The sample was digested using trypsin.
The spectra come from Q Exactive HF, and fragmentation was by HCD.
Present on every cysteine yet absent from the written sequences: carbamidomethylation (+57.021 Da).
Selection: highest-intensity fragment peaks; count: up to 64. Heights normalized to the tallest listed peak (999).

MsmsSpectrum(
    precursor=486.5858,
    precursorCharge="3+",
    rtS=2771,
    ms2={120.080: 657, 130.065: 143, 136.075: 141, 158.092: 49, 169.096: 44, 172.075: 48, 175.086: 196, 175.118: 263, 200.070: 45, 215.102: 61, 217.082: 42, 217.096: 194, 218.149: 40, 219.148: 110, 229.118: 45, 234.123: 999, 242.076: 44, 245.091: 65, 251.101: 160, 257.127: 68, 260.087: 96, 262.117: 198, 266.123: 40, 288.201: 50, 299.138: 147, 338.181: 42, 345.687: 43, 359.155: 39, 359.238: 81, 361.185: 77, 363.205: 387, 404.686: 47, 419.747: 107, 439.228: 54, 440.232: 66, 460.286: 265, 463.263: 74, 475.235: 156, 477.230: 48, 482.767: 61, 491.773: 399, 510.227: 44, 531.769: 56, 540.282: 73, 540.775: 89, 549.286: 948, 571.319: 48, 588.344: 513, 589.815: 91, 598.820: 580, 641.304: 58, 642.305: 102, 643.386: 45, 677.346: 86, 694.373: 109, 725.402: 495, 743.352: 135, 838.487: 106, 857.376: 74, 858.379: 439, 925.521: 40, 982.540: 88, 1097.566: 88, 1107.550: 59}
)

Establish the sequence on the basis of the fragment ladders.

Since the precursor at m/z 486.5858 has charge 3+, its neutral mass is 1456.736 Da.

Starting from water plus a proton (19.018), the y series reads from the C-terminus:
y1 175.118: +156.100 = R
y2 288.201: +113.083 = L/I
y3 359.238: +71.037 = A
y4 460.286: +101.048 = T
y5 588.344: +128.058 = Q
y6 725.402: +137.058 = H
y7 838.487: +113.085 = L/I
y8 925.521: +87.034 = S
y9 982.540: +57.019 = G
y10 1097.566: +115.026 = D
MH+ minus the last y ion: 360.18 = residues not identified by this step

The b series is read from the N-terminus and starts from a proton (1.007):
b2 262.117: +261.110 = tentatively F + N, order unknown
b3 361.185: +99.068 = V

So far the sequence reads [gap 261.110]VDGSLHQTALR, with masses in place of the unread parts. L = Leu or Ile.

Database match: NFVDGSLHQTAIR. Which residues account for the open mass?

Gap 261.110 -> NF (261.111)
Its calculated mass is 1456.742 Da, and the precursor gives 1456.736.

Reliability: firm
Interpreted peaks:
immonium F: 120.080
y1-NH3: 158.092
y1: 175.118
VD internal: 215.102
a2: 234.123
DGS-H2O internal: 242.076
b2-NH3: 245.091
DGS internal: 260.087
b2: 262.117
HQ internal: 266.123
y2: 288.201
SLH internal: 338.181
VDGS internal: 359.155
y3: 359.238
b3: 361.185
y6++: 363.205
y7++: 419.747
y4: 460.286
y8++: 463.263
y9-H2O++: 482.767
y9++: 491.773
y10-H2O++: 540.282
y10-NH3++: 540.775
y10++: 549.286
y5-NH3: 571.319
y5: 588.344
y11-H2O++: 589.815
y11++: 598.820
y6: 725.402
y7: 838.487
y8: 925.521
y9: 982.540
y10: 1097.566